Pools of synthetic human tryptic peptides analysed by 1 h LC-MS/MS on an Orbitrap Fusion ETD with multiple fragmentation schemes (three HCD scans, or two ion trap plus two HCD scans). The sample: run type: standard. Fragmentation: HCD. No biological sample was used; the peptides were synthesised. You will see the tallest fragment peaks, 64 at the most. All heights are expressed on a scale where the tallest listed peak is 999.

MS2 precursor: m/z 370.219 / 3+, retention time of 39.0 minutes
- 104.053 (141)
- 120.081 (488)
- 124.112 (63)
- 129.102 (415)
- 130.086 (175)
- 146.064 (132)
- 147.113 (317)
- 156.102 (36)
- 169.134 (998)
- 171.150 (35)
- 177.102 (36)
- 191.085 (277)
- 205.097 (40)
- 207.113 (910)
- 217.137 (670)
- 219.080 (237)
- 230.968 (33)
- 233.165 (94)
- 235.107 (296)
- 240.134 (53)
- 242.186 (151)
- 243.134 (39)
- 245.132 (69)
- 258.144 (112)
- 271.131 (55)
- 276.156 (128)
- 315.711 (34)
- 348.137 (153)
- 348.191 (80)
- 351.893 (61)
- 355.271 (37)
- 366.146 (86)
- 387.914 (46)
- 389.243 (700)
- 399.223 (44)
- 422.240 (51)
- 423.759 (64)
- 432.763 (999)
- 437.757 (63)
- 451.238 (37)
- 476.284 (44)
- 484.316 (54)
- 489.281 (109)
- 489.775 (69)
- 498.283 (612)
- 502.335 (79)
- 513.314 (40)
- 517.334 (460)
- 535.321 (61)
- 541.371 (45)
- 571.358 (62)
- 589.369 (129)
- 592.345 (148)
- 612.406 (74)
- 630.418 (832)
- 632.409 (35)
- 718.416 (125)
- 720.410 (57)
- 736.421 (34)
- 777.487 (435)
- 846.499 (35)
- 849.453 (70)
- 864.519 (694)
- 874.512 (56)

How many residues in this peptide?
A total of 9 residues.

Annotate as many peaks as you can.
104.053: M immonium, 120.081: F immonium, 129.102: y1-H2O, 130.086: y1-NH3, 147.113: y1, 191.085: internal MS-CO, 207.113: internal SF-CO, 217.137: a2, 219.080: internal MS, 235.107: internal SF, 242.186: internal LK, 243.134: internal LE, 245.132: b2, 258.144: y2-H2O, 276.156: y2, 315.711: y5^2, 348.137: internal MSF-H2O, 348.191: internal SFL, 355.271: internal LKL, 366.146: internal MSF, 389.243: y3, 423.759: y7-H2O^2, 432.763: y7^2, 476.284: internal SFLK, 484.316: internal LKLE, 489.281: y8-H2O^2, 489.775: y8-NH3^2, 498.283: y8^2, 502.335: internal FLKL, 517.334: y4, 612.406: y5-H2O, 630.418: y5, 720.410: b6, 777.487: y6, 864.519: y7

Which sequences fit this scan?
LMSFLKLEK [99%]